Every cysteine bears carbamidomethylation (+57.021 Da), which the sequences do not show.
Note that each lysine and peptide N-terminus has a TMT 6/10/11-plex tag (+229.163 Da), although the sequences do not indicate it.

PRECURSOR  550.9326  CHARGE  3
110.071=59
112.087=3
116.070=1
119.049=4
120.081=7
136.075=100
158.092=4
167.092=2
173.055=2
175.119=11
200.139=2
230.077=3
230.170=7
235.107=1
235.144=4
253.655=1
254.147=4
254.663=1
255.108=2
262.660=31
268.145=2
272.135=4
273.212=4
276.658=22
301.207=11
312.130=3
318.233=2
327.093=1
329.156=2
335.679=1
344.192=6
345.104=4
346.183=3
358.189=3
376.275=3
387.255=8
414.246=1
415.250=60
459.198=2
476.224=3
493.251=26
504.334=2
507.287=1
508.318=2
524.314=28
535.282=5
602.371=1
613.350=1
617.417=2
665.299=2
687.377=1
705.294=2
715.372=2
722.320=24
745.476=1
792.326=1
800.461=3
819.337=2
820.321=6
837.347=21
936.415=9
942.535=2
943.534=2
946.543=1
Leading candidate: ANHYVN[Deamidated]GGDFGNR
Confidence in the match: 99%
Mods: deamidation on N6; Chemical formula: C68[13C]4H104N21[15N]O23; Mass error: +0.6 ppm; Explained intensity: 83%; Backbone bonds with an ion: 10 of 12; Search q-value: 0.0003; Protein: Large ribosomal subunit protein uL30 (RpL7, P32100); Species: Drosophila melanogaster
Ion assignments:
mz,ion
136.075,imm(Y)
415.250,b(2)+
110.071,imm(H)
524.314,a(3)+
493.251,y(4)+
722.320,y(7)+
276.658,b(3)++
837.347,y(8)+
175.119,y(1)+
301.207,b(1)+
936.415,y(9)+
387.255,a(2)+
120.081,imm(F)
230.170,cleaved tag
820.321,y(8)-NH3+
535.282,b(3)-NH3+
273.212,a(1)+
345.104,int(N[Deamidated]GGD)
272.135,y(2)-NH3+
158.092,y(1)-NH3+
476.224,y(4)-NH3+
358.189,b(4)++
346.183,y(3)+
230.077,int(N[Deamidated]GG)
112.087,imm(R-NH3)
329.156,y(3)-NH3+
705.294,y(7)-NH3+
268.145,b(3)-NH3++
715.372,b(4)+
665.299,y(6)+
819.337,y(8)-H2O+
173.055,int(N[Deamidated]G)
687.377,a(4)+

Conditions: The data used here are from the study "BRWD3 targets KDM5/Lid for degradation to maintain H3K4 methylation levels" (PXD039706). The analysed material came from Drosophila melanogaster. Experimental condition: material: embryos; time: 18-24 h after egg laying; extract: anti-HA immunoprecipitation; mixed conditions: BRWD3-HA IP and Oregon-R control IP, 3 replicates each. Proteins were cut into peptides with trypsin. Instrument: Orbitrap Fusion; fragmentation: HCD.